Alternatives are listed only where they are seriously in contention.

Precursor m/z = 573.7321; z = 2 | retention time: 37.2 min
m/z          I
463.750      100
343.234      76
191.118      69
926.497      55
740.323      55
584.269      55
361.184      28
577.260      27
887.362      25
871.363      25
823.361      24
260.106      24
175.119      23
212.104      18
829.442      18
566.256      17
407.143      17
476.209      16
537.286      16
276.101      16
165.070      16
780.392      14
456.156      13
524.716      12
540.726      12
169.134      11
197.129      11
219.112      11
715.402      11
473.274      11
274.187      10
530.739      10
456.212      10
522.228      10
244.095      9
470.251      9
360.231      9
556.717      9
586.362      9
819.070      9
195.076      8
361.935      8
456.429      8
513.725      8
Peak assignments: y1 +R at 175.119, y3 +GE at 361.184, y4 +D at 476.209, y5 +T at 577.260, y6 +Y at 740.323, y7 +M at 871.363, b2 +M[Oxidation]Q at 276.101, b3 +M at 407.143, b2-CH4SO at 212.104
First choice: M[Oxidation]QMYTDGER
Posterior probability: 65%
Other possibilities: MQM[Oxidation]YTDGER, 35%
The site of the modification is ambiguous.
Organism: Aquifex aeolicus
Probable co-eluting peptide: AFPNEKDPVK/2 at m/z 572.80, with b2 at 219.112, y3 at 343.234, y6 at 715.402, y7 at 829.442, y8 at 926.497

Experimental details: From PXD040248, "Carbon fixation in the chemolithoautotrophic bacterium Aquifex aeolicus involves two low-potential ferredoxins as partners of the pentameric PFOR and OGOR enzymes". Species sampled: Aquifex aeolicus. Sample conditions: strain: VF5; material: cells; medium: SME mineral medium with H2/CO2 and thiosulfate; time: late exponential phase; extract: soluble fraction. Protease: trypsin. Spectra from Q Exactive, fragmentation method HCD.